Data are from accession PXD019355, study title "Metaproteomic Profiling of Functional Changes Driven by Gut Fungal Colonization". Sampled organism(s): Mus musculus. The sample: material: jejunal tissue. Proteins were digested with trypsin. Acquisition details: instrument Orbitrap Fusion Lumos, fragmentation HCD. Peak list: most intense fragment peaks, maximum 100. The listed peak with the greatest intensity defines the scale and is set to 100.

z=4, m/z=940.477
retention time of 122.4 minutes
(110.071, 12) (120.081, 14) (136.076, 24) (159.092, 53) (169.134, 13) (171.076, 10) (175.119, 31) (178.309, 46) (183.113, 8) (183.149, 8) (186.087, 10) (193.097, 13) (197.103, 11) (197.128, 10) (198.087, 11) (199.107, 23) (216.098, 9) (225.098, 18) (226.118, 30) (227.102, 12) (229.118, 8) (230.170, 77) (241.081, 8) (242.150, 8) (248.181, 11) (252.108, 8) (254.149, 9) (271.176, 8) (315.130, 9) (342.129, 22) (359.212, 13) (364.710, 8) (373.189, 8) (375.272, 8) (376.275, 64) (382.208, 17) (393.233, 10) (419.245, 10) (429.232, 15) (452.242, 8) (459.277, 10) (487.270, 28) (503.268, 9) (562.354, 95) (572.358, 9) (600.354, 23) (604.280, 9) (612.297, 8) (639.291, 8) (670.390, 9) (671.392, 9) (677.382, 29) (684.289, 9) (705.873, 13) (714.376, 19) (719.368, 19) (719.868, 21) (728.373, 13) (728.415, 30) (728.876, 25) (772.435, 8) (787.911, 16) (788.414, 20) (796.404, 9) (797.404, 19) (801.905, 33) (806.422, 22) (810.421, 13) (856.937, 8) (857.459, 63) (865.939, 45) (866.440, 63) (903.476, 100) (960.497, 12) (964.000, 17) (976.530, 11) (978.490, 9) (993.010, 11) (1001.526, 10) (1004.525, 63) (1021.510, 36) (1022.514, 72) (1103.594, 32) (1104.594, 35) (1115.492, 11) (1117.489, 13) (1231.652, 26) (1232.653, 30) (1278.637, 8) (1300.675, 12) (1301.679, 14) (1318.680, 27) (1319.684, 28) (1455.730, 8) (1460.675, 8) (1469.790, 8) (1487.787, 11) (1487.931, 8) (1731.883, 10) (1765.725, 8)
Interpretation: (tmt)-EQLQEFVQSHFQPVGQELQSWTPEDWK(tmt) (near certain, 99%)
Mods: a TMT 6/10/11-plex tag on the N-terminus and a TMT 6/10/11-plex tag on K27
Molecular formula: C166[13C]8H254N40[15N]2O51
Bond coverage: 18 of 26
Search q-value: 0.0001
Stretches of unproven order: P13-V14, G15-T22
Explained peaks: imm. H (110.071); imm. F (120.081); imm. W (159.092); internal PV-CO (169.134); internal GQ (186.087); internal SH-CO (197.103); internal PV (197.128); internal QS-H2O (198.087); internal TP (199.107); internal QS (216.098); internal SH (225.098); internal QP (226.118); internal PE (227.102); tag ion (230.170); internal QL (242.150); internal PVG (254.149); internal GQE (315.130); internal PED (342.129); b1 (359.212); internal FQP (373.189); y1 (376.275); internal QPVG (382.208); y5²⁺ (452.242); a2 (459.277); b2 (487.270); y2 (562.354); a3 (572.358); b3 (600.354); y3 (677.382); b10-H2O²⁺ (719.368); b10-NH3²⁺ (719.868); b10²⁺ (728.373); b4 (728.415); y4-H2O (788.414); b11²⁺ (801.905); y4 (806.422); b12-H2O²⁺ (856.937); b5 (857.459); b12²⁺ (865.939); b12²⁺ 13C (866.440); y5 (903.476); b14²⁺ (964.000); a6 (976.530); b6 (1004.525); b7 (1103.594); b7 13C (1104.594); b8 (1231.652); b8 13C (1232.653); b9-H2O (1300.675); b9-H2O 13C (1301.679); b9 (1318.680); b9 13C (1319.684); b10 (1455.730)